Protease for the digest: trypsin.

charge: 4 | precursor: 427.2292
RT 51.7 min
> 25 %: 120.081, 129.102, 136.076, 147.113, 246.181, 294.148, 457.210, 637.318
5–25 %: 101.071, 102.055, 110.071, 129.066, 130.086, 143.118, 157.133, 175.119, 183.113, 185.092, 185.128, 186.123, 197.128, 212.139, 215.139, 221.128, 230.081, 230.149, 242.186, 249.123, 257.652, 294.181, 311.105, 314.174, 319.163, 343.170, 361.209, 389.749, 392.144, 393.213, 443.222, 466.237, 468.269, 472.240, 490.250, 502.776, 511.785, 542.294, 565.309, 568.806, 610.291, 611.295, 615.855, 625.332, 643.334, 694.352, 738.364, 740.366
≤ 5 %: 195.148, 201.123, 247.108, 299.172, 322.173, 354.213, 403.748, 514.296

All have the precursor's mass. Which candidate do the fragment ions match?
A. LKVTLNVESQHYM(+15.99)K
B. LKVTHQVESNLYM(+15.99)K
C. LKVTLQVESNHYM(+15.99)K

Option: B; peptide: LKVTHQVESNLYM(+15.99)K. Compare the matched b and y ions: 4 for A, 9 for B and 4 for C.

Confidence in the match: very strong
What each peak is: Q immonium = 101.071; E immonium = 102.055; H immonium = 110.071; y1-H2O = 129.102; y1-NH3 = 130.086; Y immonium = 136.076; y1 = 147.113; y2-CH4SO = 230.149; b2 = 242.186; y2 = 294.148; b6++ = 354.213; y3-CH4SO = 393.213; b7++ = 403.748; y3 = 457.210; internal-VTHQ = 466.237; b8++ = 468.269; b9-H2O++ = 502.776; b9++ = 511.785; b10++ = 568.806
Another precursor seems to contribute: AGKGEVTFEDVK (3+, m/z 427.22): b2 = 129.066; y2 = 246.181; y3 = 361.209; b5 = 443.222; y4 = 490.250; b6 = 542.294; y5 = 637.318; y6 = 738.364